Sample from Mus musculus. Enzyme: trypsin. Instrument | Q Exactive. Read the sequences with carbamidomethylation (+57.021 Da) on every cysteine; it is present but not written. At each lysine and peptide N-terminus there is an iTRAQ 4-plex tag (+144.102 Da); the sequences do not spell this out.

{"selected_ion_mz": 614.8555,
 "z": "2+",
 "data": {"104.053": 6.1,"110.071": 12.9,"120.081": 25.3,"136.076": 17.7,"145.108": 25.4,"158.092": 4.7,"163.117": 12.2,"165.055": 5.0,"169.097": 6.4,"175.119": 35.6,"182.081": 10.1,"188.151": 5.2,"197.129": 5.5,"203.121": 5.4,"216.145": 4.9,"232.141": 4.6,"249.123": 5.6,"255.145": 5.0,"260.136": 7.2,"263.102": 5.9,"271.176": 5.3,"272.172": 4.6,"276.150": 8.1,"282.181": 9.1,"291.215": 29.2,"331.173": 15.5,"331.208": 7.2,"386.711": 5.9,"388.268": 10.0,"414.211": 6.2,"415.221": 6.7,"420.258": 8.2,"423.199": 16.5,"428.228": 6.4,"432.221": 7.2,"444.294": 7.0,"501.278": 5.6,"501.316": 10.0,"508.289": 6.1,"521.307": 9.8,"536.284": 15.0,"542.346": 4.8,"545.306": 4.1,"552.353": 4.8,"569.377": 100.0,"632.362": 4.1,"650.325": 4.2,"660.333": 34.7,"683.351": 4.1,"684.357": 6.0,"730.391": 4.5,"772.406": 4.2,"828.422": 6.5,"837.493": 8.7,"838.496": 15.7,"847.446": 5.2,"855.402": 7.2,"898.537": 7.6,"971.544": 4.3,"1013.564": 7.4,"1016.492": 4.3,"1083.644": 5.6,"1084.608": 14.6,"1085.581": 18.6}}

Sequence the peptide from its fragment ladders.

The precursor has m/z 614.8555 and charge 2+, which gives a neutral mass of 1227.696 Da.

In the y series, reading runs from the C-terminus and begins at water plus a proton (19.018):
y1 175.119: +156.101 = R
y 569.377: +394.258 = a stretch of undetermined residues
y 898.537: +329.160 = a stretch of undetermined residues
y 1013.564: +115.027 = D
From: last y ion; to: whole peptide (MH+); difference: 215.14 = A with the terminal +144.10

b ladder, starting at 1.007 for a proton, read from the N-terminus:
b1 216.145: +215.138 = A with the terminal +144.10
b2 331.173: +115.028 = D
b3 432.221: +101.048 = T
b4 545.306: +113.085 = L/I
b5 660.333: +115.027 = D
b7 828.422: +168.089 = perhaps A + P (order unknown)
Last b ion to MH+ minus water: 382.27 = a stretch of undetermined residues

From b 828.422, y 175.119 and the neutral mass: 226.17 = a mass that would fit L/I + L/I

The steps fix ADTLD[gap 168.089][gap 226.17]R, where a mass stands for residues that they leave open. Leu and Ile weigh the same, so both are written L.

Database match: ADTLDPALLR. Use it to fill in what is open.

- PA: calculated 168.090, observed 168.089
- LL: calculated 226.168, observed 226.17
The peptide's calculated mass is 1227.694 Da.

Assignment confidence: almost certain
Explained peaks: 145.11 intact tag, 158.09 y1-NH3, 175.12 y1, 188.15 a1, 216.15 b1, 271.18 y2-NH3, 282.18 internal PAL, 331.17 b2, 414.21 b3-H2O, 432.22 b3, 545.31 b4, 552.35 y5-NH3, 569.38 y5, 660.33 b5, 828.42 b7, 898.54 y8, 1013.56 y9